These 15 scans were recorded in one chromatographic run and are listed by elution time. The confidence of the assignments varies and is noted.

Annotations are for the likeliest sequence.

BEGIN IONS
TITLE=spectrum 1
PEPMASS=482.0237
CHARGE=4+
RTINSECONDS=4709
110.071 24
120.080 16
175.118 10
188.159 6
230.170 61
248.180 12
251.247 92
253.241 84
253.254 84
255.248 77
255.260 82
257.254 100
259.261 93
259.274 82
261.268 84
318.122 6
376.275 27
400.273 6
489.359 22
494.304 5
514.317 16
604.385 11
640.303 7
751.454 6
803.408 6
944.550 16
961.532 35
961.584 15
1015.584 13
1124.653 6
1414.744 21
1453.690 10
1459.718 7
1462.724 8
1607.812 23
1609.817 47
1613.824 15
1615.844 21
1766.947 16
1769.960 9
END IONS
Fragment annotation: no assignments
Candidate peptides: none found

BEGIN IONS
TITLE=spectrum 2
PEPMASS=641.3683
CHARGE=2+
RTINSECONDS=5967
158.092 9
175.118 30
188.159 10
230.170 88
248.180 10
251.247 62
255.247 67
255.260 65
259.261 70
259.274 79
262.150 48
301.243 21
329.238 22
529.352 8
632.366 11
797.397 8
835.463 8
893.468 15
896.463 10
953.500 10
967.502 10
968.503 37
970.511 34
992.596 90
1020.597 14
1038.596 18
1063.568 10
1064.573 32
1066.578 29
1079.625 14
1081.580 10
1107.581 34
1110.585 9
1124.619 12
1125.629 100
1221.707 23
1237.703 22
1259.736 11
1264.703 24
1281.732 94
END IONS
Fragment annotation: y1 +R at 175.118, y2 +S at 262.150, y9 at 953.500, b1 +[+229.1629]-V at 329.238, b3 +VT at 529.352, b8 at 1020.597, y1-NH3 at 158.092, a1 at 301.243, a8 at 992.596, parent-H2O(2+) at 632.366, parent at 1281.732, intact tag at 230.170
Candidate peptides:
1. [+229.1629]-VVTVIAGESR plus a sodium ion in place of a proton (+21.982 Da), site not determined (0.40)

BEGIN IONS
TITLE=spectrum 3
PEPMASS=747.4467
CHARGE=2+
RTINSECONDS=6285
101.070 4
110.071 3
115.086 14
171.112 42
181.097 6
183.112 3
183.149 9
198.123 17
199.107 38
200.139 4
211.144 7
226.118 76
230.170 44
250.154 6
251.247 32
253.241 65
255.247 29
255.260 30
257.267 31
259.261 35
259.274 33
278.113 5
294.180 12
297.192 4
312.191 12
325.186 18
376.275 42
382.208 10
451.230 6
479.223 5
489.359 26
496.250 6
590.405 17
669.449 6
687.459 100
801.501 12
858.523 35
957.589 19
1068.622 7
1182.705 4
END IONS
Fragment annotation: y1 +K[+229.1629] at 376.275, y2 +L at 489.359, y3 +T at 590.405, y4 +P at 687.459, y5 +N at 801.501, y6 +G at 858.523, y7 +V at 957.589, y9 +PQ at 1182.705, b2 +TP at 199.107, b3 +L at 312.191, y4-H2O at 669.449, y8-NH3 at 1068.622, b2-H2O at 181.097, b3-H2O at 294.180, a2 at 171.112, int(PL-CO) at 183.149, int(PQ-CO) at 198.123, int(PL) at 211.144, int(PQ) at 226.118, int(PQV) at 325.186, int(PQVG) at 382.208, int(PQVGN) at 496.250, imm. Q at 101.070, intact tag at 230.170
Candidate peptides:
1. TPLPQVGNPTLK[+229.1629] (0.99)
Theoretical neutral mass: 1492.8816 Da
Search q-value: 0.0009

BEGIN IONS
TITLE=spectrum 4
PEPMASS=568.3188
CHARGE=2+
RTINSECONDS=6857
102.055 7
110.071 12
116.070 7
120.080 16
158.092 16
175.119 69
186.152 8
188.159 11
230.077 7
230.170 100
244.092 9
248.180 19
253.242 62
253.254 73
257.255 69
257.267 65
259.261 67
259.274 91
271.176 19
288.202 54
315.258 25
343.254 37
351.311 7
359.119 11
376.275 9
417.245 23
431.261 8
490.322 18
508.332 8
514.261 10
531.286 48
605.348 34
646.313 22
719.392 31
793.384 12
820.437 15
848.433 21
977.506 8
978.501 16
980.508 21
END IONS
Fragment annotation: y1 +R at 175.119, y2 +I at 288.202, y3 +E at 417.245, y4 +N at 531.286, y5 +N[+0.9840] at 646.313, y6 +F at 793.384, b1 +[+229.1629]-L at 343.254, b2 +F at 490.322, b3 +N[+0.9840] at 605.348, b4 +N at 719.392, b5 +E at 848.433, y1-NH3 at 158.092, y2-NH3 at 271.176, y4-NH3 at 514.261, a1 at 315.258, a5 at 820.437, int(N[+0.9840]NE) at 359.119, imm. E at 102.055, imm. F at 120.080, intact tag at 230.170
Candidate peptides:
1. [+229.1629]-LFN[+0.9840]NEIR (0.99)
Theoretical neutral mass: 1134.6236 Da
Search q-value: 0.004

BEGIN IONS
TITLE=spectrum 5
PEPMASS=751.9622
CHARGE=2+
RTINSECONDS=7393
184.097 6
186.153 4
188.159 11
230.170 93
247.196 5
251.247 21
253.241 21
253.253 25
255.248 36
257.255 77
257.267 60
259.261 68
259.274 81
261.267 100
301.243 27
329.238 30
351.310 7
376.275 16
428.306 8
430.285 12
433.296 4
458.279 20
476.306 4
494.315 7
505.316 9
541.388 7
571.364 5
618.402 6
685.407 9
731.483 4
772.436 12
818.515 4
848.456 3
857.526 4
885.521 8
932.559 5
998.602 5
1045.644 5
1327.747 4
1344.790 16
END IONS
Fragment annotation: y1 +K[+229.1629] at 376.275, y2 +E at 505.316, y3 +L at 618.402, y4 +I at 731.483, b5 at 772.436, b6 +I at 885.521, b7 +L at 998.602, a6 at 857.526, intact tag at 230.170
Candidate peptides:
1. [+229.1629]-IQDSVILEK[+229.1629] (0.70)

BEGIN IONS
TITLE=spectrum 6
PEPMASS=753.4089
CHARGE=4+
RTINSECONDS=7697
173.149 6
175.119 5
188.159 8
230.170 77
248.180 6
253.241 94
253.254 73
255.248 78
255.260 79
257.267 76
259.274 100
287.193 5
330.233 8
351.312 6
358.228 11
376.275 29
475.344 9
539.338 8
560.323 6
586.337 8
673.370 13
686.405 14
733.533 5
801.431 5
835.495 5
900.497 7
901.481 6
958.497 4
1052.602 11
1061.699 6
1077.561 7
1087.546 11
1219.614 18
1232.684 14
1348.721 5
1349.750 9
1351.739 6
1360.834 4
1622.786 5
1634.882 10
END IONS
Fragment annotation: y1 +K[+229.1629] at 376.275, y2 +Y at 539.338, y3 +F at 686.405, y4 +D at 801.431, y5 +V at 900.497, y8 +GFD at 1219.614, b1 +[+229.1629]-G at 287.193, b5 at 673.370, b8 +K[+229.1629]SD at 1232.684, intact tag at 230.170
Candidate peptides:
1. [+229.1629]-GLSADK[+229.1629]SDSK[+229.1629]N[+0.9840]GFDVDFYK[+229.1629] (0.90)
Theoretical neutral mass: 3009.6107 Da

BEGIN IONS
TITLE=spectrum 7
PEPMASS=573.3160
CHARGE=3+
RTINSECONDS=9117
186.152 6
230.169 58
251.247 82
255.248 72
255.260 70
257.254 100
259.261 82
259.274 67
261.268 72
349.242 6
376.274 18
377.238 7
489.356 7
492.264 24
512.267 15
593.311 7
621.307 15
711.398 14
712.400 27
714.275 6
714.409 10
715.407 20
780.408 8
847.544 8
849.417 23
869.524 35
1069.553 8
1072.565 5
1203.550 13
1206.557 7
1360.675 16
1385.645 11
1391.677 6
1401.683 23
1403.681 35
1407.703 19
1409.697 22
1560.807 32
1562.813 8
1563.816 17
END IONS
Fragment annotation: y1 +K[+229.1629] at 376.274, y2 +L at 489.356, y6 at 847.544, b1 +[+229.1629]-F at 377.238, b2 +D at 492.264, b3 +E at 621.307, a1 at 349.242, a3 at 593.311, intact tag at 230.169
Candidate peptides:
1. [+229.1629]-FDELDGSLTLK[+229.1629] + a sodium ion in place of a proton (+21.982 Da) (site open) (0.40)

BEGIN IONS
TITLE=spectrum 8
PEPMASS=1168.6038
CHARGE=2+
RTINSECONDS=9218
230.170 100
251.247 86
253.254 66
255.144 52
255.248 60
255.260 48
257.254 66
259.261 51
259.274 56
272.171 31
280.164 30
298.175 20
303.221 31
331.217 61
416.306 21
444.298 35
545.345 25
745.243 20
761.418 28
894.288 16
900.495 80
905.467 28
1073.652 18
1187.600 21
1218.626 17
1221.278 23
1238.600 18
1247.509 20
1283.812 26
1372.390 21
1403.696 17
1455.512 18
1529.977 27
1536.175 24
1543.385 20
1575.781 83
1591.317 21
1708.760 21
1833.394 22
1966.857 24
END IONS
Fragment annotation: y2 +PR at 272.171, y8 at 900.495, y11 +SAE at 1187.600, y15 at 1575.781, b1 +[+229.1629]-T at 331.217, b2 +L at 444.298, b3 +T at 545.345, b5 +TN[+0.9840] at 761.418, b7 +GS at 905.467, y2-NH3 at 255.144, b10-H2O at 1218.626, a1 at 303.221, a2 at 416.306, int(PSL-H2O) at 280.164, int(PSL) at 298.175, intact tag at 230.170
Candidate peptides:
1. [+229.1629]-TLTTN[+0.9840]GSMISAEPSLISMPR (0.80)

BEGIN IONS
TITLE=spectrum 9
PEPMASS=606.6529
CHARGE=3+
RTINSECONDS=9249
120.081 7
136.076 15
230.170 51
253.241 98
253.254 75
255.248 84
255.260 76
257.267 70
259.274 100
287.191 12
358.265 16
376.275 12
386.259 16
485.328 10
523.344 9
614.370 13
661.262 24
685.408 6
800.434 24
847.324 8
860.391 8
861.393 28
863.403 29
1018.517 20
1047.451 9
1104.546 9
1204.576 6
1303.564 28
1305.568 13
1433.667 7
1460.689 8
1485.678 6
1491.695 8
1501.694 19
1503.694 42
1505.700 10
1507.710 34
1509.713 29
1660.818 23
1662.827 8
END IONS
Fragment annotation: no assignments
Candidate peptides: no reliable match

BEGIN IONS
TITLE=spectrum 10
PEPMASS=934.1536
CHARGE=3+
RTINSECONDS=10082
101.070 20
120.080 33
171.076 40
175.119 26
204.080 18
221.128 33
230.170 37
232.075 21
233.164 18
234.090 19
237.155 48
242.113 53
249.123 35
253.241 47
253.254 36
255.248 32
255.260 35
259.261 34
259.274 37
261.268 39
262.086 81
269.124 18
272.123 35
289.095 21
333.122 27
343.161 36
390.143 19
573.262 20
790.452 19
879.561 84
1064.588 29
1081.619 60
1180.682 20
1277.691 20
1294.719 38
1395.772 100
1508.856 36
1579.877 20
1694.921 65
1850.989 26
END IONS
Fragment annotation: y1 +R at 175.119, y5 at 879.561, y7 +SD at 1081.619, y8 +V at 1180.682, y9 +N at 1294.719, y10 +T at 1395.772, y11 +L at 1508.856, y12 +A at 1579.877, y12(2+) at 790.452, y13 +D at 1694.921, y15 +GV at 1850.989, b2 +TC[+57.0215] at 262.086, b3 +A at 333.122, b4 +G at 390.143, y7-NH3 at 1064.588, y9-NH3 at 1277.691, a2 at 234.090, int(C[+57.0215]A-CO) at 204.080, int(TF-CO) at 221.128, int(C[+57.0215]A) at 232.075, int(TF) at 249.123, int(GVD) at 272.123, int(C[+57.0215]AG) at 289.095, int(AGVD) at 343.161, imm. Q at 101.070, imm. F at 120.080, intact tag at 230.170
Candidate peptides:
1. TC[+57.0215]AGQTFLAGVDALTNVSDLAYK[+229.1629]R (0.99)
Theoretical neutral mass: 2799.4428 Da
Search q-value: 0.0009

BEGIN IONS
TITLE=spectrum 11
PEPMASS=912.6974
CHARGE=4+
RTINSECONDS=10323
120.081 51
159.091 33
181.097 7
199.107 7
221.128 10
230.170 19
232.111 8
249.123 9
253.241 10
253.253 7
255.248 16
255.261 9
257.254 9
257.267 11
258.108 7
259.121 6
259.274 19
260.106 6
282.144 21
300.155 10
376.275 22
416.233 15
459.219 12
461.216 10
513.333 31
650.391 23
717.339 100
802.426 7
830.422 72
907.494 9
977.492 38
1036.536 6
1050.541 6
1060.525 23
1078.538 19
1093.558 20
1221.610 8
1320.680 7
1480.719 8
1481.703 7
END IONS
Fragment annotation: y1 +K[+229.1629] at 376.275, y2 +H at 513.333, y3 +H at 650.391, y5 +QE at 907.494, y6 +E at 1036.536, y7 +G at 1093.558, y8 +Q at 1221.610, y9 +V at 1320.680, y10 +C[+57.0215] at 1480.719, b2 +[+229.1629]-AD at 416.233, b4 +WD at 717.339, b5 +I at 830.422, b6 +F at 977.492, b7 +T at 1078.538, b7-H2O at 1060.525, a5 at 802.426, a7 at 1050.541, int(PT-H2O) at 181.097, int(PT) at 199.107, int(FT-CO) at 221.128, int(VC[+57.0215]-CO) at 232.111, int(FT) at 249.123, int(QE) at 258.108, int(VC[+57.0215]) at 260.106, int(PTT-H2O) at 282.144, int(PTT) at 300.155, imm. F at 120.081, imm. W at 159.091, intact tag at 230.170
Candidate peptides:
1. [+229.1629]-ADWDIFTFTQEWPTTVC[+57.0215]VQGEQEHHK[+229.1629] (0.99)
Theoretical neutral mass: 3646.7557 Da
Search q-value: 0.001

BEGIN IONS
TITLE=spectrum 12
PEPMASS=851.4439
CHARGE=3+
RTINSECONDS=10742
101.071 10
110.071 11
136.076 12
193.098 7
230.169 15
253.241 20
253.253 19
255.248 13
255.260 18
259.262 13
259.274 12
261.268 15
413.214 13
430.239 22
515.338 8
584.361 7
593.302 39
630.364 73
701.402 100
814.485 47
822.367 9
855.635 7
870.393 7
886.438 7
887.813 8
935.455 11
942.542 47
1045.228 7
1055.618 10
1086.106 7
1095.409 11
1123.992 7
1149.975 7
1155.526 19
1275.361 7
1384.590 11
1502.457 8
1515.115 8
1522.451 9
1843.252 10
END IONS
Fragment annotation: y4 at 430.239, y5 +Y at 593.302, y7 +ND at 822.367, y8 +I at 935.455, b3 +[+229.1629]-TAL at 515.338, b4 +D at 630.364, b5 +A at 701.402, b6 +I at 814.485, b7 +Q at 942.542, b8 +I at 1055.618, y4-NH3 at 413.214, imm. Q at 101.071, imm. Y at 136.076, intact tag at 230.169
Candidate peptides:
1. [+229.1629]-TALDAIQILGGN[+0.9840]GYINDYPTGR (0.90)
Theoretical neutral mass: 2551.3121 Da

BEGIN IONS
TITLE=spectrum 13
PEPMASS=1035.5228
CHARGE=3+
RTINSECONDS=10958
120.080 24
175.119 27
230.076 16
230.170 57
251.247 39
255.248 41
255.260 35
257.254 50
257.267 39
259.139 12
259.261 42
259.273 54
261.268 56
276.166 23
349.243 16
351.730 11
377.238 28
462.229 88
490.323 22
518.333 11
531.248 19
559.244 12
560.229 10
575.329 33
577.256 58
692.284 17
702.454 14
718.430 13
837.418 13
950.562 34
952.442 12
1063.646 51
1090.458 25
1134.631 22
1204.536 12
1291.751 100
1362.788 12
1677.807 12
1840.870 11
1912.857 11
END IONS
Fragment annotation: y1 +R at 175.119, y2 +T at 276.166, y4 +GE at 462.229, y5 +N[+0.9840] at 577.256, y6 +D at 692.284, b2 +[+229.1629]-K[+229.1629]D at 702.454, b2(2+) at 351.730, b4 +FT at 950.562, b5 +L at 1063.646, b7 +LD at 1291.751, y2-NH3 at 259.139, y5-H2O at 559.244, y5-NH3 at 560.229, y10-CH4SO at 1090.458, int(ND) at 230.076, imm. F at 120.080, intact tag at 230.170
Candidate peptides:
1. [+229.1629]-K[+229.1629]DFTLLDINDGFLSLM[+15.9949]DDN[+0.9840]GETR (0.90)
Theoretical neutral mass: 3103.5425 Da
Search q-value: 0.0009

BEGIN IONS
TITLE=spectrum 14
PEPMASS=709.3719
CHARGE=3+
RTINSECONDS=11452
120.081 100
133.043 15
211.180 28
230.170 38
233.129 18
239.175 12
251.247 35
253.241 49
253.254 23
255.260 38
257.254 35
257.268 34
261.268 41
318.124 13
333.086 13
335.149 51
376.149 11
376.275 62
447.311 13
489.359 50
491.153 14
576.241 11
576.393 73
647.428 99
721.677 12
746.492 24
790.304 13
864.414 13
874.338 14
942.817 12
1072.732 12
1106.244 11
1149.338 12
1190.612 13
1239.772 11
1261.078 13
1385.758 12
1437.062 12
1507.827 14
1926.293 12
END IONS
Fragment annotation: y1 +K[+229.1629] at 376.275, y2 +L at 489.359, y3 +S at 576.393, y4 +A at 647.428, y5 +V at 746.492, b5 at 491.153, b8 +IAD at 790.304, int(C[+57.0215]GD) at 333.086, imm. F at 120.081, imm. C(cam) at 133.043, intact tag at 230.170
Candidate peptides:
1. TGC[+57.0215]GDIADTVVSGFVASLK[+229.1629] (0.90)
Theoretical neutral mass: 2125.0928 Da
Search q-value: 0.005

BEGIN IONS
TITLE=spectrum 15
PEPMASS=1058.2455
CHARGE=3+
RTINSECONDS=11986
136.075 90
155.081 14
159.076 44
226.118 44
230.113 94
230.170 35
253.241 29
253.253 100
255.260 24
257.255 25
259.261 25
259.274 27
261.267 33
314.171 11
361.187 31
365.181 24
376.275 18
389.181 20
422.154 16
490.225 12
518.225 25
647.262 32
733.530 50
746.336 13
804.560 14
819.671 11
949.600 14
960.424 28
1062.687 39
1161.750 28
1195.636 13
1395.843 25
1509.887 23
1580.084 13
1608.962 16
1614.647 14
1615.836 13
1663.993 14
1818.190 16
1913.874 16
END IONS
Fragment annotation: y1 +K[+229.1629] at 376.275, y2 +K[+229.1629] at 733.530, y4 +TD at 949.600, y5 +L at 1062.687, y6 +V at 1161.750, y8 +AY at 1395.843, y9 +N at 1509.887, y10 +V at 1608.962, b2 +TG at 159.076, b3 +A at 230.113, int(PGA) at 226.118, int(VVD) at 314.171, int(PGAY) at 389.181, int(YEE) at 422.154, int(PGAYE) at 518.225, int(PGAYEE) at 647.262, imm. Y at 136.075, intact tag at 230.170
Candidate peptides:
1. TGAYLPGAYEEVVDVVNAYVLTDK[+229.1629]K[+229.1629] (0.90)
Theoretical neutral mass: 3171.7109 Da
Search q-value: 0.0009

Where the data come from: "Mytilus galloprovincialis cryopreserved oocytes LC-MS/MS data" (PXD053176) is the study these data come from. The sample derives from Mytilus galloprovincialis. Conditions of this sample: material: oocytes; multiplexed conditions: seawater control, DMSO 1.5 M, ethylene glycol 1.5 M, each cryoprotectant with flash freezing or monitored slow freezing; fraction: 5. Proteins were digested with trypsin. Data were collected on LTQ Orbitrap Elite.